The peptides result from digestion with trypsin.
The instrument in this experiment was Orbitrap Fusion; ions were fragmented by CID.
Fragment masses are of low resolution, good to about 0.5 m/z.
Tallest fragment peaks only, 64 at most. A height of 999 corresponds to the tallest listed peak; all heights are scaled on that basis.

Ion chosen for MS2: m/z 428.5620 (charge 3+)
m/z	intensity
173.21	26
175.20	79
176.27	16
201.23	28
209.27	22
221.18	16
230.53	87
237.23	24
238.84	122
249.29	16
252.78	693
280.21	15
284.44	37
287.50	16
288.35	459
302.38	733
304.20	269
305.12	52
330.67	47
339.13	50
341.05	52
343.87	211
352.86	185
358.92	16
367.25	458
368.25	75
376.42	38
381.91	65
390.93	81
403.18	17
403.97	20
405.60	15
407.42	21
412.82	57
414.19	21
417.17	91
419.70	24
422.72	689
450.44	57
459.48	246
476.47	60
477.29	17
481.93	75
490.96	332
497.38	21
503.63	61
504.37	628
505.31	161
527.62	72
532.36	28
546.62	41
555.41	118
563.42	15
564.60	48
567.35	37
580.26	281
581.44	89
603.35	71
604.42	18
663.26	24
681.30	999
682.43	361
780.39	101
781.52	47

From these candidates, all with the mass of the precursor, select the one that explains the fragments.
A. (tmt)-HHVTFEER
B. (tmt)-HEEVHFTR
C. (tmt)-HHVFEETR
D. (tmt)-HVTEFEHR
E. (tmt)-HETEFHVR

(tmt)-HHVTFEER, candidate A. How many b and y ions match? 16 for A, 7 for B, 13 for C, 9 for D and 6 for E.

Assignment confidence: near certain
Peaks accounted for: 175.20 = y1, 304.20 = y2, 580.26 = y4, 681.30 = y5, 780.39 = y6, 390.93 = y6^2+, 459.48 = y7^2+, 367.25 = b1, 504.37 = b2, 252.78 = b2^2+, 603.35 = b3, 302.38 = b3^2+, 352.86 = b4^2+, 490.96 = b6^2+, 555.41 = b7^2+, 343.87 = b4-H2O^2+, 417.17 = b5-H2O^2+, 422.72 = precursor-H2O^3+, 368.25 = b1 isotope, 505.31 = b2 isotope, 581.44 = y4 isotope, 604.42 = b3 isotope, 682.43 = y5 isotope, 781.52 = y6 isotope